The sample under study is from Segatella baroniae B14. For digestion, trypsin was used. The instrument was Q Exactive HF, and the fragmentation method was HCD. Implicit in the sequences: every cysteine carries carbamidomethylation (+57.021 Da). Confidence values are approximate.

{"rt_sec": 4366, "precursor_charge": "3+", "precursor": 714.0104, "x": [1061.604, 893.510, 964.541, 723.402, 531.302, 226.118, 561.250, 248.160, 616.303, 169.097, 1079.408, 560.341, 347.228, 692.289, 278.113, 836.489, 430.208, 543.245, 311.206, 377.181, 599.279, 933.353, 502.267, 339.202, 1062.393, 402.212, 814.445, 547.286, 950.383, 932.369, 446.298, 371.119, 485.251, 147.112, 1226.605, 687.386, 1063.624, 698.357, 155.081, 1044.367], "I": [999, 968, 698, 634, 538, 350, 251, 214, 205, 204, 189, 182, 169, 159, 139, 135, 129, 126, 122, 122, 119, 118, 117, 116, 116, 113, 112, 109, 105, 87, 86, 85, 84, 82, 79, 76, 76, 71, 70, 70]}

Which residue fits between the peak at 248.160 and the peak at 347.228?
A residue mass of 99.068, that of valine (V), matches the observed gap of 99.068.

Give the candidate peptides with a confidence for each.
GPAGFMMSNGEPAGLYNVVTK
Probability: 99%
Runners-up: none found

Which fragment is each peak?
y1	147.112
b2	155.081
internal-PA	169.097
b3	226.118
y2	248.160
internal-YN	278.113
internal-PAGL	339.202
y3	347.228
internal-YNV	377.181
a5	402.212
b5	430.208
y4	446.298
internal-PAGLY	502.267
y10(2+)	531.302
b6-H2O	543.245
y5	560.341
b6	561.250
b7	692.289
y6	723.402
y7	836.489
y8	893.510
b10-H2O	932.369
b10-NH3	933.353
b10	950.383
y9	964.541
y10	1061.604
b11-NH3	1062.393

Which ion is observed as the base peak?
Ion y10 is the peak at m/z 1061.604: the last 10 residues (PAGLYNVVTK), charge 1+.

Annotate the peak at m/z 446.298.
The peak at m/z 446.298 is assigned to y4, which represents the last 4 residues (VVTK), charge 1+.

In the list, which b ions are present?
b2, b3, b5, b6, b7 and b10.